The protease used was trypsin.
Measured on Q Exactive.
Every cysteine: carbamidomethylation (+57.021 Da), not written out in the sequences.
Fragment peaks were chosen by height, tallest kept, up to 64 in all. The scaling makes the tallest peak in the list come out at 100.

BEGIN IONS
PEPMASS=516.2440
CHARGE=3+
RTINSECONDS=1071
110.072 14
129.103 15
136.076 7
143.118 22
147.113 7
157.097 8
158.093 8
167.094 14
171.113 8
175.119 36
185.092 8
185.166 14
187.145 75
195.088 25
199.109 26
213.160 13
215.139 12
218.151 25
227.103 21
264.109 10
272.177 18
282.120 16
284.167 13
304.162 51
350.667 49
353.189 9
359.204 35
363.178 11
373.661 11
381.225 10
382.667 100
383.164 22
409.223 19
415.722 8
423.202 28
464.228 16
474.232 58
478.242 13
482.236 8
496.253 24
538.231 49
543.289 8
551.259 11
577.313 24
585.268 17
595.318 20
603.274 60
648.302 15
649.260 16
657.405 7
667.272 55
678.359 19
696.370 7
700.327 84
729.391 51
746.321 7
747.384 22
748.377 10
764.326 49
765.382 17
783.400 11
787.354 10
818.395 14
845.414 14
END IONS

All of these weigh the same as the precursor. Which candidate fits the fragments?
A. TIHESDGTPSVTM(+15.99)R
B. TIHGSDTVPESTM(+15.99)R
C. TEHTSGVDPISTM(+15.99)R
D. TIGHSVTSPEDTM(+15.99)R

The answer is D, TIGHSVTSPEDTM(+15.99)R. Per candidate, the matched b and y ions number 3 for A, 5 for B, 3 for C and 12 for D.

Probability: 99%
Annotated peaks: y_1 +R at 175.119 | y_3 +TM(+15.99) at 423.202 | y_4 +D at 538.231 | y_5 +E at 667.272 | y_6 +P at 764.326 | y_6(2+) at 382.667 | b_2 +TI at 215.139 | b_4 +GH at 409.223 | b_5 +S at 496.253 | b_6 +V at 595.318 | b_7 +T at 696.370 | b_8 +S at 783.400 | y_1-17 at 158.093 | y_3-64 at 359.204 | y_4-64 at 474.232 | y_5-64 at 603.274 | y_5-18 at 649.260 | y_6-64 at 700.327 | y_6-18 at 746.321 | y_6-64(2+) at 350.667 | y_6-18(2+) at 373.661 | y_7-64 at 787.354 | b_5-18 at 478.242 | b_6-18 at 577.313 | b_7-18 at 678.359 | a_2 at 187.145 | a_4 at 381.225 | internal IG-28 at 143.118 | internal SP-28 at 157.097 | internal GH-28 at 167.094 | internal IG at 171.113 | internal SP at 185.092 | internal GH at 195.088 | internal PE-28 at 199.109 | internal PE at 227.103 | internal GHS-18 at 264.109 | internal GHS at 282.120 | imm(H) at 110.072